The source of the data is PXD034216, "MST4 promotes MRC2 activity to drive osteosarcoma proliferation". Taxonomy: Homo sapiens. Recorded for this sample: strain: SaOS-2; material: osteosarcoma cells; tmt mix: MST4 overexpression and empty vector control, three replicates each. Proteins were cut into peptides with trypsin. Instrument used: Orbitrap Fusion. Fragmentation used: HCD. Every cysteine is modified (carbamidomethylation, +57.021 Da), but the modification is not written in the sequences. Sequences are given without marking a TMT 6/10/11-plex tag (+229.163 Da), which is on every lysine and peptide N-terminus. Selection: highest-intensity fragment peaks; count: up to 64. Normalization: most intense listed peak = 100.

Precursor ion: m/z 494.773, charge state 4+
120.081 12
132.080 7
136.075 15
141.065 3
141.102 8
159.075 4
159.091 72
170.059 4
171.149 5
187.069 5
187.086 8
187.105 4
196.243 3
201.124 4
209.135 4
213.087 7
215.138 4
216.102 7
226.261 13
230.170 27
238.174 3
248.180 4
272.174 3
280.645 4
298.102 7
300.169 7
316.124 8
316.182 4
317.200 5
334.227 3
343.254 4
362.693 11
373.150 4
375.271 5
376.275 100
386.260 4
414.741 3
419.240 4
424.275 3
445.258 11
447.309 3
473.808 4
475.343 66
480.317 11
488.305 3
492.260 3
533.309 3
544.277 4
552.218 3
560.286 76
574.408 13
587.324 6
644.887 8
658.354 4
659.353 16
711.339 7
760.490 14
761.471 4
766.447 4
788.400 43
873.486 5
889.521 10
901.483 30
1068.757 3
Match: SQDVELWEGEVVK, 0.99
PTMs: only the fixed ones
Elemental formula: C83[13C]8H144N18[15N]2O28
Monoisotopic mass: 1975.0668 Da
Intensity explained: 68%
From protein: LIM domain and actin-binding protein 1 (LIMA1, Q9UHB6)
Neutral mass: 1975.063 Da
Residues whose order the peaks leave open: G9-E10
Assigned peaks:
376.275,y1
560.286,b3
159.091,immonium W
475.343,y2
788.400,b5
901.483,b6
230.170,intact tag
659.353,b4
760.490,y5
574.408,y3
445.258,b2
889.521,y6
300.169,LW internal
317.200,b1
873.486,a6
187.069,EG internal
373.150,WEG internal
159.075,EG-CO internal
272.174,LW-CO internal
238.174,y2 2+